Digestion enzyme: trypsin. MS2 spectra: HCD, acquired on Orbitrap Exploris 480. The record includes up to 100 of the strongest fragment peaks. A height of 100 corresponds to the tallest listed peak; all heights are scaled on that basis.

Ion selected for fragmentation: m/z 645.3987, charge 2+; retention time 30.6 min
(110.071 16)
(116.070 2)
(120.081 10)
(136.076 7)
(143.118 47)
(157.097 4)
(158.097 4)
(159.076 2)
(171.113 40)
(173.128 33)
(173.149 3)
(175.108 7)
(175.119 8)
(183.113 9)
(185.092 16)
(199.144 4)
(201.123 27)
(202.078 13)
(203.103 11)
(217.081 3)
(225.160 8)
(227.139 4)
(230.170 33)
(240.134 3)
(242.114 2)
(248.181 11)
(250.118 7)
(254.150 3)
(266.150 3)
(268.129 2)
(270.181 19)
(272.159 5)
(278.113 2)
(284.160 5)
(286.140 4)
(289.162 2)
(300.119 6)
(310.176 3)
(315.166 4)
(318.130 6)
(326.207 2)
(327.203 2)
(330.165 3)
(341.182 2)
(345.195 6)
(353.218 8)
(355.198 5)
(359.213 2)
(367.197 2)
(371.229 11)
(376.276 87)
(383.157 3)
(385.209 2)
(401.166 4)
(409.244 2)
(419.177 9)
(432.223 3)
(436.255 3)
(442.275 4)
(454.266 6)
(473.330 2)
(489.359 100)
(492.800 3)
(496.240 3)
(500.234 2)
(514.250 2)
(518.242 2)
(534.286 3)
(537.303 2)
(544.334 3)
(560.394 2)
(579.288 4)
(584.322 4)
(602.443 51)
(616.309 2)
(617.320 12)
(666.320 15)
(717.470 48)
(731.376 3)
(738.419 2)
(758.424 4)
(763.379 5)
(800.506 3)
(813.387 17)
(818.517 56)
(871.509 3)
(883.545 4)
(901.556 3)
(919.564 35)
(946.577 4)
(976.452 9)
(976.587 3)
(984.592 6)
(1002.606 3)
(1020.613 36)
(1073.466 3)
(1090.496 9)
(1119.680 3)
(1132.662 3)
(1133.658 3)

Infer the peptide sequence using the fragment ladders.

The neutral mass calculated from the precursor m/z 645.3987 and charge 2+ is 1288.783 Da.

y series read C-terminus first; origin at water plus a proton (19.018):
y1 376.276: +357.258 = K(+229.16)
y2 489.359: +113.083 = L/I
y3 602.443: +113.084 = L/I
y4 717.470: +115.027 = D
y5 818.517: +101.047 = T
y6 919.564: +101.047 = T
y7 1020.613: +101.049 = T
y8 1119.680: +99.067 = V
Difference between MH+ and the last y ion: 170.11 = a gap consistent with A + V, or G + L/I

Reading from the N-terminal end, the b series starts at a proton (1.007):
b2 171.113: +170.106 = a gap consistent with A + V, or G + L/I
b3 270.181: +99.068 = V
b4 371.229: +101.048 = T

These steps get as far as [170.106]VTTTDLLK(tmt), leaving the gaps open. Mass does not tell L from I, so L stands for either.

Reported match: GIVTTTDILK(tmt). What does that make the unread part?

170.106: GI, 170.106 by calculation
Its calculated mass is 1288.781 Da, and the precursor gives 1288.783.

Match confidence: near certain
Identified fragments: 376.28 -> y(1), 489.36 -> y(2), 602.44 -> y(3), 717.47 -> y(4), 818.52 -> y(5), 919.56 -> y(6), 1020.61 -> y(7), 1119.68 -> y(8), 171.11 -> b(2), 270.18 -> b(3), 371.23 -> b(4), 800.51 -> y(5)-H2O, 901.56 -> y(6)-H2O, 1002.61 -> y(7)-H2O, 353.22 -> b(4)-H2O, 454.27 -> b(5)-H2O, 143.12 -> a(2), 173.13 -> internal-VT-CO, 175.11 -> internal-TT-CO, 183.11 -> internal-VT-H2O, 185.09 -> internal-TT-H2O, 201.12 -> internal-VT, 203.10 -> internal-TT, 217.08 -> internal-TD, 300.12 -> internal-TTD-H2O, 318.13 -> internal-TTD, 330.17 -> internal-TDI, 419.18 -> internal-TTTD, 230.17 -> whole tag